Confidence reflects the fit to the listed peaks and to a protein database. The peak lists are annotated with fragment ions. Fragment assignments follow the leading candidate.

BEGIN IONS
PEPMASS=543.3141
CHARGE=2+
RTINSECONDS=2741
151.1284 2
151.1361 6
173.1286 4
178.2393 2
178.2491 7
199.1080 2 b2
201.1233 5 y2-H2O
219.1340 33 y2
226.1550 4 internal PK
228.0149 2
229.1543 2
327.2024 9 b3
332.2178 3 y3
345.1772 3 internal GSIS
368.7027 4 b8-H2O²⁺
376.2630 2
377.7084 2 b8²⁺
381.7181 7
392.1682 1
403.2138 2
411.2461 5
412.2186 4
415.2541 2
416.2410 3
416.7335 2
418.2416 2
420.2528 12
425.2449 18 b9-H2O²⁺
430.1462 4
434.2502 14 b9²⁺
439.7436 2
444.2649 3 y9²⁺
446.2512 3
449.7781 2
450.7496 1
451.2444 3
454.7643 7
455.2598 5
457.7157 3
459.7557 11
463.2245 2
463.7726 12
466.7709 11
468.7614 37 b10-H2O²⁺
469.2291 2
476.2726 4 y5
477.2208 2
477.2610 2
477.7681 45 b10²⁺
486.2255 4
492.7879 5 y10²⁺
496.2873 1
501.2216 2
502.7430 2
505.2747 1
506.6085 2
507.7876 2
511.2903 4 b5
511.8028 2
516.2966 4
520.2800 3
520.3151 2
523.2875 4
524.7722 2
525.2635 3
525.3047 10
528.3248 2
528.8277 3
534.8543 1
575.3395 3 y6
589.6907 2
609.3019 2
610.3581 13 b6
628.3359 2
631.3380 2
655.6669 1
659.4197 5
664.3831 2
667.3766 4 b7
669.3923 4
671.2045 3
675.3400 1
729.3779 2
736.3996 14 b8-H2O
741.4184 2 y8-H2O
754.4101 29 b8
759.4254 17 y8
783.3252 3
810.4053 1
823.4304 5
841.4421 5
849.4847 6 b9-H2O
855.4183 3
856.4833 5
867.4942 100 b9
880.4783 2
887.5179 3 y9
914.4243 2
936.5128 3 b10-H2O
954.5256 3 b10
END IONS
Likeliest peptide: TPKPSVGSISL
Confidence: 99%
PTMs: none
Molecular formula: C48H84N12O16
Error: +0.8 ppm
Matched intensity: 62%
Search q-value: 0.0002

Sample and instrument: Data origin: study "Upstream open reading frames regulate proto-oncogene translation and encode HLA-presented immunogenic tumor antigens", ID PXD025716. Species sampled: Homo sapiens. Experimental condition: material: CD34-enriched hematopoietic progenitor cells from mobilized blood; clinical group: benign (no hematological malignancy); extract: HLA class I peptides (W6/32 immunoaffinity); method: nano-LC-MS/MS, Orbitrap Fusion Lumos, CID, positive. No protease was used to prepare these peptides. Precursor fragmentation: CID.